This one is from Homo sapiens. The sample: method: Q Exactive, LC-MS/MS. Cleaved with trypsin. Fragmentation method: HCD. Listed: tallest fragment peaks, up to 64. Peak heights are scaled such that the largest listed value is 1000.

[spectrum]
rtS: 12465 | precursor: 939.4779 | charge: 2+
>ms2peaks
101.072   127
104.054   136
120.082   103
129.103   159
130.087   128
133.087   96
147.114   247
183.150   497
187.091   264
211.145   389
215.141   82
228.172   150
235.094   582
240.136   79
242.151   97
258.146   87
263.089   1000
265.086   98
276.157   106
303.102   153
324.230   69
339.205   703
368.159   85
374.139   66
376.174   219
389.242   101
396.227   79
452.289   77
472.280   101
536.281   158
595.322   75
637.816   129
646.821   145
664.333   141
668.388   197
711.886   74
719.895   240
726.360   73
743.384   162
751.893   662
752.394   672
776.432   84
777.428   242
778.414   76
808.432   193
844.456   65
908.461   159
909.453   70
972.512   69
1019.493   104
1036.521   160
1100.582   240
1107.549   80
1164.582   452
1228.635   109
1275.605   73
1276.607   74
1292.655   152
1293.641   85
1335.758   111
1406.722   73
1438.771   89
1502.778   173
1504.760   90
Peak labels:
147.11: y1 +K
276.16: y2 +E
389.24: y3 +L
536.28: y4 +M(+15.99)
664.33: y5 +Q
777.43: y6 +L
908.46: y7 +M
1036.52: y8 +Q
1107.55: y9 +A
1164.58: y10 +G
1292.66: y11 +Q
646.82: y11++
1502.78: y13 +PL
751.89: y13++
808.43: y14++ +L
263.09: b2 +MM
376.17: b3 +L
129.10: y1-H2O
130.09: y1-NH3
258.15: y2-H2O
472.28: y4-CH4SO
1019.49: y8-NH3
1100.58: y10-CH4SO
1228.64: y11-CH4SO
1275.61: y11-NH3
637.82: y11-H2O++
1438.77: y13-CH4SO
719.90: y13-CH4SO++
743.38: y13-NH3++
776.43: y14-CH4SO++
235.09: a2
183.15: int. LP-CO
211.15: int. LP
242.15: int. LQ
324.23: int. LPL
339.21: int. PLQ
396.23: int. PLQG
452.29: int. LPLQ
595.32: int. PLQGAQ
101.07: imm. Q
104.05: imm. M
752.39: y13++ isotope
1276.61: y11-NH3 isotope
Rank 1: MMLPLQGAQMLQM(+15.99)LEK
Reliability: 99%
Lower-ranked matches: none
Modified residues: oxidation on M13
Matched intensity: 82%
From protein: Glycine N-acyltransferase (GLYAT, Q6IB77)
Organism: Homo sapiens
Observed mass: 1876.941 Da
Order taken from the database: P4-L5